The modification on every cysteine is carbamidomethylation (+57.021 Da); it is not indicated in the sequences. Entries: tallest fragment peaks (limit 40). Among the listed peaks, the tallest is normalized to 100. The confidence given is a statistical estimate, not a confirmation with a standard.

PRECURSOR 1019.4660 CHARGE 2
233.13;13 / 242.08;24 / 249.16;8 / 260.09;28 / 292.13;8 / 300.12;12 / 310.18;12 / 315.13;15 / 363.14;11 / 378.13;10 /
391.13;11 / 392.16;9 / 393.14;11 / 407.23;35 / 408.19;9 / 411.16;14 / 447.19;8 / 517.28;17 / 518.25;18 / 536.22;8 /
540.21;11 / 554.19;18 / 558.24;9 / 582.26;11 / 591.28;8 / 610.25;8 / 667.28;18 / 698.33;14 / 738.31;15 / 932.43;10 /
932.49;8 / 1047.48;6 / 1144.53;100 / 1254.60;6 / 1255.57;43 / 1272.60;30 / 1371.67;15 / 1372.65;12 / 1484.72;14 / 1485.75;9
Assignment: DSGMYLVQPDSFYQPYK
Estimated probability: 0.99
Runners-up: none in contention
Theoretical neutral mass: 2036.9190 Da | Error: -0.8 ppm | Explained intensity: 72% | Measured neutral mass: 2036.917 Da | Order not shown by the fragments: D1-G3, S11-Q14, Y16-K17
Marked peaks:
y2 +YK	310.18
y3 +P	407.23
y7	932.43
y8 +D	1047.48
y9 +P	1144.53
y10 +Q	1272.60
y11 +V	1371.67
y12 +L	1484.72
b3 +DSG	260.09
b4 +M	391.13
b5 +Y	554.19
b6 +L	667.28
y4-H2O	517.28
y4-NH3	518.25
y10-NH3	1255.57
b3-H2O	242.08
a4	363.14
int YQ	292.13
int PDS	300.12
int MYL	408.19
int PDSFY	610.25
int PDSFYQ	738.31

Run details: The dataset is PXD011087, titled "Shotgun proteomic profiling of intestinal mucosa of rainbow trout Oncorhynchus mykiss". The sample was taken from Oncorhynchus mykiss. Posterior intestinal mucosa scraped, pooled from 3 fish, lysed in urea/thiourea/CHAPS buffer, FASP digestion with trypsin/Lys-C, iRT peptides spiked; microflow C18 LC on TripleTOF 5600+, information-dependent acquisition (Top-40) for library, SWATH for quantification. Experimental condition: material: posterior intestinal mucosa; treatment: mock exposure (sterile tryptic soya broth); time: 3 days post exposure; extract: FASP tryptic digest. Digestion was done with trypsin. MS used: TripleTOF 5600.